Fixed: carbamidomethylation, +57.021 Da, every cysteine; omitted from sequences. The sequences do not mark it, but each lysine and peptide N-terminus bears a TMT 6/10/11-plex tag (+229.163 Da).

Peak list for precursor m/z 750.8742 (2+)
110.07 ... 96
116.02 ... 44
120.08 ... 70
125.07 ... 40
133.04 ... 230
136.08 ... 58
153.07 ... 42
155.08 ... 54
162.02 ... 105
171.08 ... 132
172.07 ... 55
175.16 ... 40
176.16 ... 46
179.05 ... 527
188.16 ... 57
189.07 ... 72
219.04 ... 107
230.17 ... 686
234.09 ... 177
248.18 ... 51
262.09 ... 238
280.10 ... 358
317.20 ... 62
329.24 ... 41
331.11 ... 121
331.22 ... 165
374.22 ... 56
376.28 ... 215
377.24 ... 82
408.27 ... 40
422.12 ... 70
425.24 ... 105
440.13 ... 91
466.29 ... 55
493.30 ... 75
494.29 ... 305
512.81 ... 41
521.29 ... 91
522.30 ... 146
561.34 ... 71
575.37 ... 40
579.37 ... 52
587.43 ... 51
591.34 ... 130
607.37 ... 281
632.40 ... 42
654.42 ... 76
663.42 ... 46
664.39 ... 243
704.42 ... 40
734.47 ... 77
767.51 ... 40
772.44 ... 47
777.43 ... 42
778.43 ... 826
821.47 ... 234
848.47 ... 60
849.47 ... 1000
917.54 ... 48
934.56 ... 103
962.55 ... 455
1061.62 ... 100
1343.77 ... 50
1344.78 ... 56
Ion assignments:
| m/z | ion |
|---|---|
| 179.05 | y1 |
| 280.10 | y2 |
| 440.13 | y3 |
| 331.22 | b1 |
| 494.29 | b2 |
| 607.37 | b3 |
| 664.39 | b4 |
| 778.43 | b5 |
| 849.47 | b6 |
| 962.55 | b7 |
| 1061.62 | b8 |
| 262.09 | y2-H2O |
| 422.12 | y3-H2O |
| 466.29 | a2 |
| 579.37 | a3 |
| 821.47 | a6 |
| 934.56 | a7 |
| 172.07 | GN internal |
| 133.04 | immonium C(cam) |
| 136.08 | immonium Y |
| 230.17 | tag ion |
Peptide candidates:
  TYLGNALVCTC - secure, 99%
Calculated monoisotopic mass: 1499.7315 Da
Bonds covered: 10 of 10
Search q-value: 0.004
Organism: Homo sapiens

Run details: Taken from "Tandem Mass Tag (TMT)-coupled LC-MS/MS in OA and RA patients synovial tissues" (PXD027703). Species sampled: Homo sapiens. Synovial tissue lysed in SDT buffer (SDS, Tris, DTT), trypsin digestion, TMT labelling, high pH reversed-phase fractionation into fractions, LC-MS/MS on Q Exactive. Peptides were produced with trypsin as the protease. Run on Q Exactive, fragmented with HCD.